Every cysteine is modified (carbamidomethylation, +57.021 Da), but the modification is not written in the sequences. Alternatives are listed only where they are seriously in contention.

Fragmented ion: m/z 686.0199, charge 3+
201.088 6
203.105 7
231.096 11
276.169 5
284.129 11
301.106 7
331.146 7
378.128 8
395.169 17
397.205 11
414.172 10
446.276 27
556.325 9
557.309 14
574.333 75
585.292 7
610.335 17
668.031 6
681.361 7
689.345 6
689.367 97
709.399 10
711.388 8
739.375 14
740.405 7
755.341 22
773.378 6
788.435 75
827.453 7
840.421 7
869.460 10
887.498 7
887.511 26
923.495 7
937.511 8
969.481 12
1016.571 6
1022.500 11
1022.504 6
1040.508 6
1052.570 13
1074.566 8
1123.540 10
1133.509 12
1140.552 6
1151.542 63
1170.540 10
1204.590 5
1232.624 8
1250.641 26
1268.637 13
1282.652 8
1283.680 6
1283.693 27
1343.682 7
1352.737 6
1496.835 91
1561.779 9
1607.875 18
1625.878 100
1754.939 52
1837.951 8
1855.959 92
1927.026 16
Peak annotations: y2 = 276.169, y4 = 446.276, y5 = 574.333, y6 = 689.367, y7 = 788.435, y8 = 887.498, y12 = 1283.693, y14 = 1496.835, y15 = 1625.878, y16 = 1754.939, y17 = 1855.959, y18 = 1927.026, b2 = 201.088, b10 = 1040.508, b11++ = 585.292, b12 = 1268.637, y5-H2O = 556.325, y5-NH3 = 557.309, y13-H2O++ = 711.388, y14-NH3++ = 740.405, y15-H2O = 1607.875, y16-NH3++ = 869.460, y17-H2O = 1837.951, b3-H2O = 284.129, b7-H2O = 755.341, b10-H2O = 1022.500, b11-H2O = 1151.542
Call: EATEEGRPLGEVVDQGLTR (confidence 0.99)
Monoisotopic mass: 2055.0233 Da | Explained intensity: 71% | Bond coverage: 13 of 18 | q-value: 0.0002 | Order not shown by the fragments: G6-R7, P8-G10, G16-L17, T18-R19

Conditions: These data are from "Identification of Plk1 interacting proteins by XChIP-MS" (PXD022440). The origin of the sample is Xenopus laevis. The sample: material: chromatin immunoprecipitate from sperm nuclei replicated in egg extract; extract: formaldehyde cross-linked chromatin immunoprecipitation, in-gel tryptic digest. The enzyme used for digestion was trypsin. MS/MS acquired on TripleTOF 4600.